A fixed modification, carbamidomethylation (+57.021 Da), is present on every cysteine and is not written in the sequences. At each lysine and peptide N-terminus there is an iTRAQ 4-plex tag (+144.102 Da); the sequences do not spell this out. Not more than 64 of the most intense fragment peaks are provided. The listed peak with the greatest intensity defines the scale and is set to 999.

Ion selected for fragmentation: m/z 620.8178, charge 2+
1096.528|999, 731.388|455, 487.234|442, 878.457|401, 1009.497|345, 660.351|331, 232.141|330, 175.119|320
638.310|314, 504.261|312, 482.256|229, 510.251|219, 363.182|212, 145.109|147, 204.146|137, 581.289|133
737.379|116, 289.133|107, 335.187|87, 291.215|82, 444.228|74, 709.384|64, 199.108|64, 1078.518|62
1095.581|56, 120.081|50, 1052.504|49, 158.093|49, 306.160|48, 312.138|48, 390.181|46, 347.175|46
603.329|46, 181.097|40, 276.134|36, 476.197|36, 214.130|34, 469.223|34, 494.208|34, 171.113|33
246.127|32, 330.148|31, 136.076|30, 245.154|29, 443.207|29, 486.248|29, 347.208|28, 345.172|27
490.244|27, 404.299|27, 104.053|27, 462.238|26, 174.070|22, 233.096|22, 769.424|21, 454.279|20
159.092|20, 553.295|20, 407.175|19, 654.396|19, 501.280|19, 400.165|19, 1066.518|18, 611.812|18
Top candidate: SMFAGVPTMR (confident)
Elemental formula: C51[13C]3H89N14[15N]O14S2
Precursor error: -1.2 ppm
Bond coverage: 8 of 9
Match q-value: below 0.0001
Species: Mus musculus
Neutral mass: 1239.621 Da
What each peak is: imm. M = 104.053, imm. F = 120.081, cleaved tag = 145.109, y1-NH3 = 158.093, int(PT-CO) = 171.113, y1 = 175.119, int(PT-H2O) = 181.097, int(PT) = 199.108, a1 = 204.146, b1 = 232.141, int(TM) = 233.096, int(FAG) = 276.134, y2-NH3 = 289.133, y2 = 306.160, int(PTM-H2O) = 312.138, int(PTM) = 330.148, a2 = 335.187, b2-H2O = 345.172, b2 = 363.182, y3-NH3 = 390.181, int(MFAG) = 407.175, a3 = 482.256, y4-H2O = 486.248, y4-NH3 = 487.234, y4 = 504.261, b3 = 510.251, a4 = 553.295, b4 = 581.289, y5 = 603.329, parent-H2O++ = 611.812, b5 = 638.310, y6 = 660.351, a6 = 709.384, y7 = 731.388, b6 = 737.379, y8 = 878.457, y9 = 1009.497, b9 = 1066.518

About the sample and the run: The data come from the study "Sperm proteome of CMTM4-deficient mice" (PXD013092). This one is from Mus musculus. Peptides were generated by digestion with trypsin. The experiment used Q Exactive as its mass spectrometer.